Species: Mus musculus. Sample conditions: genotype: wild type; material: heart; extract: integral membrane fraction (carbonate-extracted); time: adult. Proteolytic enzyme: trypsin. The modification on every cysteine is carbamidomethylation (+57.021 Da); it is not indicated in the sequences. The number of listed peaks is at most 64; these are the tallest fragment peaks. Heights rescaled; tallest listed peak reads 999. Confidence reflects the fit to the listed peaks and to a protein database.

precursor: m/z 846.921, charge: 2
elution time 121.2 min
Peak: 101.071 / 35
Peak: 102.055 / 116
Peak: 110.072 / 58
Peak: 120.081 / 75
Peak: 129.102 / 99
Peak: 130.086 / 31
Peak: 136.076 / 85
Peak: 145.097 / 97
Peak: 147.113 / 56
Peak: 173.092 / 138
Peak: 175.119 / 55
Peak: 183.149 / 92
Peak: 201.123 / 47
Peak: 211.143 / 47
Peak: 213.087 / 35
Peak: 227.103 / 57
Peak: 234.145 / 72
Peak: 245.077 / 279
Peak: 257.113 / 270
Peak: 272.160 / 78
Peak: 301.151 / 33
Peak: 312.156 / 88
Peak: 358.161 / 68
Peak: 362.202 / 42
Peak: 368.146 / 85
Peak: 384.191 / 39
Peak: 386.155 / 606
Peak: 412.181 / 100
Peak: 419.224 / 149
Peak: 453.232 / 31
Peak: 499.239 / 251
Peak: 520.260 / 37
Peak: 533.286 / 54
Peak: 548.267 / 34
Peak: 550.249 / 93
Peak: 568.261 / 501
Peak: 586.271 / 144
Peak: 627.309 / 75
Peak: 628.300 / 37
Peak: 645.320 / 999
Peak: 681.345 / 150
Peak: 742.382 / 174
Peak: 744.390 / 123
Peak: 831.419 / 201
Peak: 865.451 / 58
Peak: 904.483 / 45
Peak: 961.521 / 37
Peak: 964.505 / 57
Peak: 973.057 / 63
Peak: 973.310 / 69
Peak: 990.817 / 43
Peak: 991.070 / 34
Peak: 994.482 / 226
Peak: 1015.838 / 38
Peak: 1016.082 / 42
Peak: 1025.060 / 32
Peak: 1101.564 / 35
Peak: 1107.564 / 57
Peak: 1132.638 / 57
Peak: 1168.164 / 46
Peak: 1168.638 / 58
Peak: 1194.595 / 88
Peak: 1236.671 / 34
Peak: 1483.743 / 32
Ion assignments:
147.11,y1
234.15,y2
362.20,y3
419.22,y4
548.27,y5
645.32,y6
744.39,y7
831.42,y8
994.48,y9
1107.56,y10
1194.60,y11
257.11,b2
386.16,b3
499.24,b4
586.27,b5
129.10,y1-H2O
130.09,y1-NH3
627.31,y6-H2O
368.15,b3-H2O
568.26,b5-H2O
681.35,b6-H2O
358.16,a3
201.12,internal LS
227.10,internal PE
245.08,internal DE
412.18,internal PEGQ
101.07,Q immonium
102.06,E immonium
136.08,Y immonium
Plausible peptides:
1) [+27.9949]-IDELSLYSVPEGQSK, fairly confident
Modifications: formylation on the N-terminus; Molecular formula: C74H117N17O28; Calculated mass: 1691.8254 Da; Explained intensity: 71%; Bond coverage: 13 of 14; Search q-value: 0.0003; Protein match: MICOS complex subunit Mic26 (Apoo, Q9DCZ4); Residues: 37-51; Organism: Mus musculus; Precursor neutral mass: 1691.827 Da; Stretches of unproven order: I1-D2